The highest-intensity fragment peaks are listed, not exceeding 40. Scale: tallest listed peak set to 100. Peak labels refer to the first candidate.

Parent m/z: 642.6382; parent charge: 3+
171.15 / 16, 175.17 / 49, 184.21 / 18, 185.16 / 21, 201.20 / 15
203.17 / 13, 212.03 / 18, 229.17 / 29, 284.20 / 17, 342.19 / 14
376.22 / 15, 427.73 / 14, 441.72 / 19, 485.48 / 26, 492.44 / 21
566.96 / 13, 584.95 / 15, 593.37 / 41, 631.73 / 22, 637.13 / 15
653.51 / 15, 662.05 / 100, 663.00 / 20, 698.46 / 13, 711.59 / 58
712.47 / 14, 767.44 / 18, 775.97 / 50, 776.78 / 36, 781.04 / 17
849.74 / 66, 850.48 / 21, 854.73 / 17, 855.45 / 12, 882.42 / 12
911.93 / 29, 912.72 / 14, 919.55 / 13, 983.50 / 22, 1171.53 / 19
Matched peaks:
* 662.05 = y10(2+)
* 849.74 = y13(2+)
* 711.59 = y11(2+)
* 775.97 = y12(2+)
* 175.17 = y1
* 593.37 = y9(2+)
* 229.17 = b2
* 485.48 = y7(2+)
* 441.72 = y10(3+)
* 212.03 = b2-17
* 854.73 = y6
* 376.22 = b3
* 201.20 = a2
* 427.73 = y6(2+)
* 698.46 = y5
* 566.96 = y13(3+)
Sequence: NNFEVHSEDRWTHVR
Estimated confidence: confident, 99%
Modifications: none
Molecular formula: C83H120N28O26
Share of listed intensity explained: 56%
Bonds covered: 9 of 14
Protein's organism: Mycolicibacterium smegmatis
Precursor neutral mass: 1924.893 Da
Order not shown by the fragments: S7-E8, W11-V14

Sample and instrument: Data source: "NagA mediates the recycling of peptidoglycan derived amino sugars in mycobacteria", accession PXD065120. Organism: Mycolicibacterium smegmatis. Conditions of this sample: material: whole cells; medium: Middlebrook 7H9; time: mid-exponential phase (OD600 0.8); genotype: nagA deletion mutant. The peptides result from digestion with trypsin. MS instrument: Orbitrap Fusion. The fragment scans are low resolution (about ±0.5 m/z).